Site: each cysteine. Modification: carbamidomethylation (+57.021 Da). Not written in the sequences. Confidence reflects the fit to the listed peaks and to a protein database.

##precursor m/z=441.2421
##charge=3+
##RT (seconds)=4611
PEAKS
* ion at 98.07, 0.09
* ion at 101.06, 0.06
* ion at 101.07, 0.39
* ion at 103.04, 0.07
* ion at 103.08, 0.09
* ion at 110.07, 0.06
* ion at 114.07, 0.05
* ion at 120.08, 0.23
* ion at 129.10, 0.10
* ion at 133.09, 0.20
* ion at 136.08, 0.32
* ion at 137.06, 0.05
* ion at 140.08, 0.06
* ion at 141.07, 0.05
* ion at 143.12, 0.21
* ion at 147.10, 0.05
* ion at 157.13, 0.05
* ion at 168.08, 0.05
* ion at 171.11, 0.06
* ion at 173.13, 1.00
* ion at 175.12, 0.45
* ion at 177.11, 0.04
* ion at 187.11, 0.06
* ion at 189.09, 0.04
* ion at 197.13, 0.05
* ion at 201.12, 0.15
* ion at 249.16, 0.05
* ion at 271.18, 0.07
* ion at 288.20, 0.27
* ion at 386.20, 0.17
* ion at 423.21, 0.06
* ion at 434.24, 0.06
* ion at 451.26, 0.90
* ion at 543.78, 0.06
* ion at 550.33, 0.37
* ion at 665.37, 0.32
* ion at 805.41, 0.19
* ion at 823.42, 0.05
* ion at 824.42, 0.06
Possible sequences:
  SLQGIGTDVYLR	firm
Modified residues: none | Elemental formula: C58H96N16O19 | Calculated mass: 1320.7038 Da | Error: +0.5 ppm | Matched intensity: 76% | Bonds covered: 8 of 11 | Source protein: Branched-chain alpha-ketoacid dehydrogenase kinase (BCKDK, O14874) | Location: 388-399 | Measured neutral mass: 1320.704 Da
Assignments: a(2) = 173.13; y(3) = 451.26; y(1) = 175.12; imm Q = 101.07; y(4) = 550.33; y(5) = 665.37; imm Y = 136.08; y(2) = 288.20; int GI-28 = 143.12; y(7)-18 = 805.41; b(4) = 386.20; b(2) = 201.12; y(2)-17 = 271.18; int GI = 171.11; y(3)-17 = 434.24; y(7)+i = 824.42; y(7) = 823.42

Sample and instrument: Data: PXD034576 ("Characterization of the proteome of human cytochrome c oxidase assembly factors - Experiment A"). In terms of species, the sample is from Homo sapiens. For digestion, trypsin was used. The peptides were measured on LTQ Orbitrap.